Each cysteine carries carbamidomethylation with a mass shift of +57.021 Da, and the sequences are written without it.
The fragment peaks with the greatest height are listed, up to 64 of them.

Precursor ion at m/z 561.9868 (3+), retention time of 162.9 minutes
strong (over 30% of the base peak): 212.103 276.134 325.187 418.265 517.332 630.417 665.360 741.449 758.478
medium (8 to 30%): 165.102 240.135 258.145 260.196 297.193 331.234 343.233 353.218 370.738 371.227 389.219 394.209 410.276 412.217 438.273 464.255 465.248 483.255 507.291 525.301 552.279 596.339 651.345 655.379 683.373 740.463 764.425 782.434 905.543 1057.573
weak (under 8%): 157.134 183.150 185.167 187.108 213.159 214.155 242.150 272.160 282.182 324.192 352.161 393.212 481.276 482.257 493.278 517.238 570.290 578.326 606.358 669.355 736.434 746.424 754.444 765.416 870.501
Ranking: {"VGTLKRYGLDYASLK": 0.90}
PTMs: none; Error: +1.8 ppm; Explained intensity: 18%; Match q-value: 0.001; Protein: L-carnitine dehydratase/bile acid-inducible protein F (Rmet_5109, Q1LD08); Taxon: Cupriavidus metallidurans; Order not shown by the fragments: V1-G2, K5-Y11, L14-K15
Matched peaks: 260.196 = y2; 418.265 = y4; 764.425 = y13 2+; 258.145 = b3; 371.227 = b4; 669.355 = b12 2+; 240.135 = b3-H2O; 353.218 = b4-H2O; 343.233 = a4

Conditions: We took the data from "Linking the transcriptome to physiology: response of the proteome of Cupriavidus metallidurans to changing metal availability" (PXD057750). The sample was sourced from Cupriavidus metallidurans CH34. Conditions of this sample: medium: Tris-buffered mineral salt medium with sodium gluconate. Peptides were produced with trypsin as the protease. Data were collected with HCD fragmentation on Orbitrap Exploris 480.